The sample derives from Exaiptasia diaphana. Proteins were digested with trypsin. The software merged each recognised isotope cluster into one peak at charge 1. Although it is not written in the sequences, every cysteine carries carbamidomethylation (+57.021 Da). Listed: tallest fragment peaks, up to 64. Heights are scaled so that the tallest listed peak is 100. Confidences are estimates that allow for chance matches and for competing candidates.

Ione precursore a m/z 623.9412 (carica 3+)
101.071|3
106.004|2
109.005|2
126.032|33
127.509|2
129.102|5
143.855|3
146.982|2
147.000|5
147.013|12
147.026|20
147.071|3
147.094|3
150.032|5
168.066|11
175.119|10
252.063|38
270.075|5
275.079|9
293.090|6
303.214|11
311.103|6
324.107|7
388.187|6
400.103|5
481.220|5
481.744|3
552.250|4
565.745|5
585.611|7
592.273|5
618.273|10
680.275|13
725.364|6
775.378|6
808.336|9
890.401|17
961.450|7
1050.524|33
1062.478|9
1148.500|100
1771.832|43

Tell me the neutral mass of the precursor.
(m/z − 1.00728) × 3 = 1868.802 Da.

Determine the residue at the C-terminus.
Arginine (R)

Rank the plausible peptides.
RNS[Phospho]EIQTADNENDKR - secure

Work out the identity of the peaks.
101.071: Q immonium | 175.119: y1 | 303.214: y2 | 388.187: y6^2 | 481.220: y8^2 | 618.273: p-NH3^3 | 680.275: b5 | 775.378: y6 | 808.336: b6 | 890.401: y7 | 961.450: y8 | 1062.478: y9